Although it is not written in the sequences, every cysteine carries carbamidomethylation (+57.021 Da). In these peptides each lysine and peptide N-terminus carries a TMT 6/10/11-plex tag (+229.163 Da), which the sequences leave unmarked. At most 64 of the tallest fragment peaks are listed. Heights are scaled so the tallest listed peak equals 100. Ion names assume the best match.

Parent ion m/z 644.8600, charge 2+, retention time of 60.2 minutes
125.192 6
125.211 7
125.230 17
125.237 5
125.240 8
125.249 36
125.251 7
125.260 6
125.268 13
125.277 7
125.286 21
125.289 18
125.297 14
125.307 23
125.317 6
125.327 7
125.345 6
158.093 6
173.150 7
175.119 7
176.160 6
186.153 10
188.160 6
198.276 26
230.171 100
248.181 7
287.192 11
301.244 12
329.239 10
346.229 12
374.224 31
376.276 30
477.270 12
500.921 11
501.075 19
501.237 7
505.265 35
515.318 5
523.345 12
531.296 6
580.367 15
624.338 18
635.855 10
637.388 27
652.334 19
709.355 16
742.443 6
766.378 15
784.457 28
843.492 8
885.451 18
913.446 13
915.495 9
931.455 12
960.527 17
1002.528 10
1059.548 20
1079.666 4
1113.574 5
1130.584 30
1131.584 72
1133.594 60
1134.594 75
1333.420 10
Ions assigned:
| m/z | ion |
|---|---|
| 376.28 | y1 |
| 523.35 | y2 |
| 580.37 | y3 |
| 637.39 | y4 |
| 784.46 | y5 |
| 915.50 | y6 |
| 1002.53 | y7 |
| 287.19 | b1 |
| 374.22 | b2 |
| 505.27 | b3 |
| 652.33 | b4 |
| 709.36 | b5 |
| 766.38 | b6 |
| 913.45 | b7 |
| 346.23 | a2 |
| 477.27 | a3 |
| 624.34 | a4 |
| 885.45 | a7 |
| 635.86 | precursor-H2O++ |
| 230.17 | intact tag |
Likeliest peptide: GSMFGGFK
Confidence in the match: 0.99
Other contenders: none close
PTMs: only the fixed ones; Mass error: +0.3 ppm; Explained intensity: 39%; Bonds covered: 7 of 7; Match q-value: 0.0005; Protein: Alcohol dehydrogenase 8b (LOC115543782, A0A8C4ZCS5); Protein positions: 317-324; Protein's organism: Gadus morhua; Neutral mass: 1287.705 Da; Stretches of unproven order: none

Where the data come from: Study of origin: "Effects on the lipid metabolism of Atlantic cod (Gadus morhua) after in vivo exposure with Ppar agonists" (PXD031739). This sample is of Gadus morhua origin. Recorded for this sample: material: liver. Digestion enzyme: trypsin. Instrument and fragmentation method: Q Exactive, HCD.